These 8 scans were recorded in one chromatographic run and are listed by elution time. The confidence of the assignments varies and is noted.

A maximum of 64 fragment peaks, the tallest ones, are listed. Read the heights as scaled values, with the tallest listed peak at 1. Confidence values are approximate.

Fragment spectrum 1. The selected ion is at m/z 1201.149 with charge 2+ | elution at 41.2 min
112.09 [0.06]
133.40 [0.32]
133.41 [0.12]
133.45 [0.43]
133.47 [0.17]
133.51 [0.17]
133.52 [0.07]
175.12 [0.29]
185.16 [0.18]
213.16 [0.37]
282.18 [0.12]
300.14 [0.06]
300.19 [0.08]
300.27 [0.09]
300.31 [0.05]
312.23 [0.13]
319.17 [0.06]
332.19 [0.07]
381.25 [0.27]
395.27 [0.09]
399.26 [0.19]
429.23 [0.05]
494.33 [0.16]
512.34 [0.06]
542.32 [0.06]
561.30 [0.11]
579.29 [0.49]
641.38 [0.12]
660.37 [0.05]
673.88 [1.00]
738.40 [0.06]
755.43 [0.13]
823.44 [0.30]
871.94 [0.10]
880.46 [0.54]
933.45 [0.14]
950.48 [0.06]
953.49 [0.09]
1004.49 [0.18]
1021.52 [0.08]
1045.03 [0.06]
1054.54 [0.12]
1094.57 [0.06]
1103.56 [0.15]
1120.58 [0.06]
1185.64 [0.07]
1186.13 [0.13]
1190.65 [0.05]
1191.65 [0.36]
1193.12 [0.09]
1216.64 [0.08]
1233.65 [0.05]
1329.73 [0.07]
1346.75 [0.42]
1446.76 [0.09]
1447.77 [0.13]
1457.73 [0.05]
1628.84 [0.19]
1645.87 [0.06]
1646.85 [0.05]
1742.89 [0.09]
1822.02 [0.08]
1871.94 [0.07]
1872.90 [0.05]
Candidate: VIVSIENPSDIIVASQRPYGSR selected as M+1
How sure: confident
What each peak is: 112.09 -> immonium R-NH3, 175.12 -> y_1, 185.16 -> a_2, 213.16 -> b_2, 282.18 -> int IVS-H2O, 300.19 -> int IVS, 312.23 -> b_3, 319.17 -> y_3, 381.25 -> b_4-H2O, 399.26 -> b_4, 429.23 -> int VSIE, 494.33 -> b_5-H2O, 512.34 -> b_5, 579.29 -> y_5, 641.38 -> b_6, 673.88 -> y_12^2, 738.40 -> b_7-NH3, 755.43 -> b_7, 823.44 -> y_15^2, 871.94 -> y_16-NH3^2, 880.46 -> y_16^2, 933.45 -> y_8-NH3, 950.48 -> y_8, 1004.49 -> y_9-NH3, 1021.52 -> y_9, 1054.54 -> b_10, 1094.57 -> y_20^2, 1103.56 -> y_10-NH3, 1120.58 -> y_10, 1191.65 -> precursor-H2O^2, 1216.64 -> y_11-NH3, 1329.73 -> y_12-NH3, 1346.75 -> y_12, 1628.84 -> y_15-NH3, 1645.87 -> y_15, 1742.89 -> y_16-NH3, 1822.02 -> b_17

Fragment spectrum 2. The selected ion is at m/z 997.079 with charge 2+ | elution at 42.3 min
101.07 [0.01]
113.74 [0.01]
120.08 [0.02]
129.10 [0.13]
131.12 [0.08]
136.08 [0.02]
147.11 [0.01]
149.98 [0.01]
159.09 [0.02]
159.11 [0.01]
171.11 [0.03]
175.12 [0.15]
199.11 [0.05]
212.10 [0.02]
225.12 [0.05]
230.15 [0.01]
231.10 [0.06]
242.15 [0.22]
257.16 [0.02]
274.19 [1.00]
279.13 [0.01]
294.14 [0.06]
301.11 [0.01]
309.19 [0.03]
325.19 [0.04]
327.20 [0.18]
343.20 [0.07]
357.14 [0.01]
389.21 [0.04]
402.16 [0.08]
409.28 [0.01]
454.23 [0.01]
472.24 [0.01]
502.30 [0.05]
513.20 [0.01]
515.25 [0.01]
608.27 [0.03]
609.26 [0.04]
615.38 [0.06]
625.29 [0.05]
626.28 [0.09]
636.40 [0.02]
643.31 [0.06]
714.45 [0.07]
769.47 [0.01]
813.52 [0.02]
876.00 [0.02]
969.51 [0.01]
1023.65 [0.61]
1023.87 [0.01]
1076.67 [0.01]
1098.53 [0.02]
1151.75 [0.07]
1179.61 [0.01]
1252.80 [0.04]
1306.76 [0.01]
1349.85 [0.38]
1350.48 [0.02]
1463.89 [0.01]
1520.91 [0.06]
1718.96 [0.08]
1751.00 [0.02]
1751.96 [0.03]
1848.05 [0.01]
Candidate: LQTEGNPTKPLVVILDVR selected as M+1
How sure: confident
What each peak is: 101.07 -> immonium Q, 171.11 -> int PT-CO, 175.12 -> y_1, 199.11 -> int PT, 212.10 -> int NP, 225.12 -> b_2-NH3, 230.15 -> int TK, 231.10 -> int TE, 242.15 -> b_2, 257.16 -> y_2-NH3, 274.19 -> y_2, 301.11 -> int EGN, 309.19 -> int PTK-H2O, 325.19 -> b_3-H2O, 327.20 -> int PTK, 343.20 -> b_3, 389.21 -> y_3, 402.16 -> int TEGN, 409.28 -> int PLVV, 454.23 -> b_4-H2O, 472.24 -> b_4, 502.30 -> y_4, 615.38 -> y_5, 625.29 -> b_6-H2O, 626.28 -> b_6-NH3, 643.31 -> b_6, 714.45 -> y_6, 813.52 -> y_7, 876.00 -> y_16^2, 1023.65 -> y_9, 1151.75 -> y_10, 1252.80 -> y_11, 1349.85 -> y_12, 1463.89 -> y_13, 1520.91 -> y_14, 1718.96 -> b_16, 1751.00 -> y_16

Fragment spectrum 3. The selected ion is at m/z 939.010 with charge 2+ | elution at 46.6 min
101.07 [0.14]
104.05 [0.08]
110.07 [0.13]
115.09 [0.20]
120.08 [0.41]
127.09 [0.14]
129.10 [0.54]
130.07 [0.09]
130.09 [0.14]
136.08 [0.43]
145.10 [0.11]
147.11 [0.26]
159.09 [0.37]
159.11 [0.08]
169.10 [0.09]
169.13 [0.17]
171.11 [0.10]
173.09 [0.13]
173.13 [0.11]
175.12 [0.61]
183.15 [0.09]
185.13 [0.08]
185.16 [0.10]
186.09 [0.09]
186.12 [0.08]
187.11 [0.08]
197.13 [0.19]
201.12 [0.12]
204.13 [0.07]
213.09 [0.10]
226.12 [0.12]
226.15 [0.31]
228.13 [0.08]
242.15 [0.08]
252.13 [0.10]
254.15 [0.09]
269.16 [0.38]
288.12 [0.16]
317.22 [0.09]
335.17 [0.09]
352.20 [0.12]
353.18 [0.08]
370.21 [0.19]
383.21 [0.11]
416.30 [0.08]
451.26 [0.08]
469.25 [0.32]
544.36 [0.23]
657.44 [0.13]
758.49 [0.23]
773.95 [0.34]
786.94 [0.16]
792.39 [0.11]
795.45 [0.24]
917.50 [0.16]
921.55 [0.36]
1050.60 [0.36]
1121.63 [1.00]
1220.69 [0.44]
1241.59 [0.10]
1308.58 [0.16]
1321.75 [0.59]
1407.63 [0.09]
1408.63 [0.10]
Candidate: TADPK[Carbamyl]TVAEYTLGALKR
How sure: fairly confident
What each peak is: 136.08 -> immonium Y, 145.10 -> a_2, 171.11 -> int VA, 173.09 -> b_2, 173.13 -> int TV-CO, 175.12 -> y_1, 185.13 -> int AL, 201.12 -> int TV, 213.09 -> int DP, 242.15 -> int LGA, 269.16 -> int PK[Carbamyl], 288.12 -> b_3, 352.20 -> int PK[Carbamyl]T-H2O, 370.21 -> int PK[Carbamyl]T, 416.30 -> y_3, 544.36 -> y_5, 657.44 -> y_6, 758.49 -> y_7, 786.94 -> y_14-NH3^2, 795.45 -> y_14^2, 921.55 -> y_8, 1050.60 -> y_9, 1121.63 -> y_10, 1220.69 -> y_11, 1321.75 -> y_12

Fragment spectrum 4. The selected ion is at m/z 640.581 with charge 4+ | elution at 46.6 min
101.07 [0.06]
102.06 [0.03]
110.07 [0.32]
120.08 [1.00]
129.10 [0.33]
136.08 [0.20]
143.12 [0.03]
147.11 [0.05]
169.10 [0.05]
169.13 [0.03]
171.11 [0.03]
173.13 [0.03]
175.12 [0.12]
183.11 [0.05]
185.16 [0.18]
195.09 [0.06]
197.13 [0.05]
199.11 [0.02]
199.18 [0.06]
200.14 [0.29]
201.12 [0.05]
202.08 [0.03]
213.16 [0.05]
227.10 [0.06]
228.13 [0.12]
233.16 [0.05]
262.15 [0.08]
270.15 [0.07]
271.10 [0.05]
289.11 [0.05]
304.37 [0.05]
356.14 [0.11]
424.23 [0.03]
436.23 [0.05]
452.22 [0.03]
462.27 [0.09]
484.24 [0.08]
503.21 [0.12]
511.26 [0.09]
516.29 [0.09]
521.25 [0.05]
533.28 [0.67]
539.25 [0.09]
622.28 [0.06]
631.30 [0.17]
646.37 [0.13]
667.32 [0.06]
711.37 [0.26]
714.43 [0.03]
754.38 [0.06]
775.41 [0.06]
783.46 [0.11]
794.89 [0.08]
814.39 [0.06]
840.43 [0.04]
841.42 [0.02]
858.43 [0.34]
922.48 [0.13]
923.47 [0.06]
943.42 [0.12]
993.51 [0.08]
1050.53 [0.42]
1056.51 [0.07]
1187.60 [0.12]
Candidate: NIKPEEFISGGALH[Oxidation]GAFEIPNFR
How sure: doubtful
What each peak is: 102.06 -> immonium E, 110.07 -> immonium H, 120.08 -> immonium F, 173.13 -> int IS-CO, 175.12 -> y_1, 183.11 -> int IS-H2O, 199.11 -> int PE-CO, 200.14 -> a_2, 201.12 -> int IS, 202.08 -> int SGG, 227.10 -> int PE, 228.13 -> b_2, 356.14 -> int PEE, 436.23 -> y_3, 484.24 -> int KPEE, 503.21 -> int PEEF, 533.28 -> y_4, 646.37 -> y_5, 711.37 -> b_6, 775.41 -> y_6, 794.89 -> y_15^2, 840.43 -> b_7-H2O, 858.43 -> b_7, 922.48 -> y_7, 993.51 -> y_8, 1050.53 -> y_9

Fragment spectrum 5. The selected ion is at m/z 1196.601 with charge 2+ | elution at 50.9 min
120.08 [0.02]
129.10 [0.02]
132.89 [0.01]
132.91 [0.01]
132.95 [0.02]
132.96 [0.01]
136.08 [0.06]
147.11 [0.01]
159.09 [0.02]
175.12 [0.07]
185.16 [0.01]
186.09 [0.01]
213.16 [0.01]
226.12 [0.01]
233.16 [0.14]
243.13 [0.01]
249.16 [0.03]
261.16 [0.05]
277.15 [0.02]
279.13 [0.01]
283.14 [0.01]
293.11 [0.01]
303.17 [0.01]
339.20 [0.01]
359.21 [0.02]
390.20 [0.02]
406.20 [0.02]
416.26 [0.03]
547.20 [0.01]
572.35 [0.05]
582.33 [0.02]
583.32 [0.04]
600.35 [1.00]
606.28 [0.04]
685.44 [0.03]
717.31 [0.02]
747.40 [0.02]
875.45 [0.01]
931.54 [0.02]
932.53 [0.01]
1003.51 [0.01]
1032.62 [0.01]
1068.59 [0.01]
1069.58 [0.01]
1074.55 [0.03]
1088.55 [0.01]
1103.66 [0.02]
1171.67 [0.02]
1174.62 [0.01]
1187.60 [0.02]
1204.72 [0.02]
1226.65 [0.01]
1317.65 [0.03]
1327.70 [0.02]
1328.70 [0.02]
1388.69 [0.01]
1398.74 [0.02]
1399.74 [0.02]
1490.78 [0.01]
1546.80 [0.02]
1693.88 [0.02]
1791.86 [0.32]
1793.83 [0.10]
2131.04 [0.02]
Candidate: YLEYEFFATSAHAISTSLPSR selected as M+2
How sure: fairly confident
What each peak is: 120.08 -> immonium F, 136.08 -> immonium Y, 175.12 -> y_1, 249.16 -> a_2, 277.15 -> b_2, 359.21 -> y_3, 406.20 -> b_3, 747.40 -> y_7, 1068.59 -> y_10, 1069.58 -> y_10 13C, 1226.65 -> y_12, 1327.70 -> y_13, 1328.70 -> y_13 13C, 1398.74 -> y_14, 1399.74 -> y_14 13C

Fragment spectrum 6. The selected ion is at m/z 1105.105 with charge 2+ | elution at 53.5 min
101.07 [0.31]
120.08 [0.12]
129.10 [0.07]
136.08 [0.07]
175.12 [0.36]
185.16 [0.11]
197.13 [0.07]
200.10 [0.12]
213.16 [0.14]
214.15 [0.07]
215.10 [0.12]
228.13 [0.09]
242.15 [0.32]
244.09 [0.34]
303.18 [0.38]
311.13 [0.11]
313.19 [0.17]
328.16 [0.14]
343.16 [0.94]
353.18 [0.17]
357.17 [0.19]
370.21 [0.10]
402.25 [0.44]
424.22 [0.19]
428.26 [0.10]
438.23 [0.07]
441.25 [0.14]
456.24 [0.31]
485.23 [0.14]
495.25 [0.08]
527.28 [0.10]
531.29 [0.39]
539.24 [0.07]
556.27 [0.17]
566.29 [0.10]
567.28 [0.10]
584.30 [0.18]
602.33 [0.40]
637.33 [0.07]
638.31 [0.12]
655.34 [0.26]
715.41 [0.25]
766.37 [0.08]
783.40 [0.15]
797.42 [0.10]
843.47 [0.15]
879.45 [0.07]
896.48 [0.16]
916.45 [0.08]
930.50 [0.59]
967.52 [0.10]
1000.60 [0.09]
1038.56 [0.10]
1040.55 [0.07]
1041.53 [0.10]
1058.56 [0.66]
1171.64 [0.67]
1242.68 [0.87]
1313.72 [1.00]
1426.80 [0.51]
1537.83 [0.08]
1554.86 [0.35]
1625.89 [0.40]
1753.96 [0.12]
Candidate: LQE[Methyl]QAAQLAAIRQQQLTD[Methyl]R
How sure: tentative
Alternative assignments: LQE[Methyl]QAAQLAAIR[Methyl]QQQLTDR - doubtful
Localization is not certain.
What each peak is for the leading candidate: 101.07 -> immonium Q, 175.12 -> y_1, 200.10 -> int QA, 214.15 -> a_2, 242.15 -> b_2, 313.19 -> int AQL, 343.16 -> int E[Methyl]QA, 370.21 -> int QQL, 495.25 -> b_4-H2O, 566.29 -> b_5-H2O, 567.28 -> b_5-NH3, 584.30 -> b_5, 637.33 -> b_6-H2O, 638.31 -> b_6-NH3, 655.34 -> b_6, 766.37 -> b_7-NH3, 783.40 -> b_7, 879.45 -> b_8-NH3, 896.48 -> b_8, 967.52 -> b_9, 1038.56 -> b_10, 1040.55 -> y_8-H2O, 1041.53 -> y_8-NH3, 1058.56 -> y_8, 1171.64 -> y_9, 1242.68 -> y_10, 1313.72 -> y_11, 1426.80 -> y_12, 1537.83 -> y_13-NH3, 1554.86 -> y_13, 1625.89 -> y_14

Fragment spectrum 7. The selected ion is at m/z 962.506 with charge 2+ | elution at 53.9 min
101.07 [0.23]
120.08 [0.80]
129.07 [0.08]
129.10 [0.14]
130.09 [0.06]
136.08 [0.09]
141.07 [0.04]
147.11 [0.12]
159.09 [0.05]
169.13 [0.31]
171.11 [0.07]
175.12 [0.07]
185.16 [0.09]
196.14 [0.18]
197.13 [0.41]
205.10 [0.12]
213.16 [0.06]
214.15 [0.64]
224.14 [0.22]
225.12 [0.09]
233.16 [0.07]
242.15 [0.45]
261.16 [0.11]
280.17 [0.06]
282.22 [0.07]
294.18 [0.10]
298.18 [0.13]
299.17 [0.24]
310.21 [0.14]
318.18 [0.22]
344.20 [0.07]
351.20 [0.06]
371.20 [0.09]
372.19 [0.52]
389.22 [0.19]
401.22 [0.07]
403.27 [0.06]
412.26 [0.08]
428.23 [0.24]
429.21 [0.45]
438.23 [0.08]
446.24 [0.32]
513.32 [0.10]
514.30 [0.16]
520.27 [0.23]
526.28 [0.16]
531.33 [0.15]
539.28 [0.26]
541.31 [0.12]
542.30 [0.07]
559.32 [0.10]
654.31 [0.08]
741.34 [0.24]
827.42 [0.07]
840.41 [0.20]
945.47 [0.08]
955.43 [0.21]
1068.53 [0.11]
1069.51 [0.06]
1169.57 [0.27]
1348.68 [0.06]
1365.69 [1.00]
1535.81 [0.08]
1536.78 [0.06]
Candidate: unidentified

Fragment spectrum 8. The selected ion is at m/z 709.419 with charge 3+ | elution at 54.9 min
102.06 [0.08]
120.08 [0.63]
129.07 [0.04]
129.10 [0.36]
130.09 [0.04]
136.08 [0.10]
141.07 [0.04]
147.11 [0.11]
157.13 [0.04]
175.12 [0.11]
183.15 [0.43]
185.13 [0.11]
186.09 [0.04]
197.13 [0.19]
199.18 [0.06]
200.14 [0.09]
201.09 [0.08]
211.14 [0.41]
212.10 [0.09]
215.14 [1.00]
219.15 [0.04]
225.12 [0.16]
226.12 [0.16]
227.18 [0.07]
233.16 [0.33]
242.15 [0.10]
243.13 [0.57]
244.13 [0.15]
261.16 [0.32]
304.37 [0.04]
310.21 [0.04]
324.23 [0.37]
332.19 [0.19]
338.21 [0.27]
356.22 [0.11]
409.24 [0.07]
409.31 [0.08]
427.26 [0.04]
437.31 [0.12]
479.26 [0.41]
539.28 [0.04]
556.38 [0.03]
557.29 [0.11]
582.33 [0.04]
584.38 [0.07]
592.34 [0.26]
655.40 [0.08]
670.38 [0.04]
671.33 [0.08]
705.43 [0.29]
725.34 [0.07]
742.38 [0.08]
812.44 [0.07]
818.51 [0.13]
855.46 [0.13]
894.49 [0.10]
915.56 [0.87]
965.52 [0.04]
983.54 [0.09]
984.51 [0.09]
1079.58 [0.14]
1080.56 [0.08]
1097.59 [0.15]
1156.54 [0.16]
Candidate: not identified

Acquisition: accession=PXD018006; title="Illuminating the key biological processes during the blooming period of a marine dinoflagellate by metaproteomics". Material from Prorocentrum donghaiense was analysed. Recorded for this sample: material: cells (field phytoplankton); setting: coastal sea, dinoflagellate bloom area; extract: tryptic peptides, high-pH reversed-phase fraction. The sample was digested using trypsin. Run on Q Exactive HF, fragmented with HCD.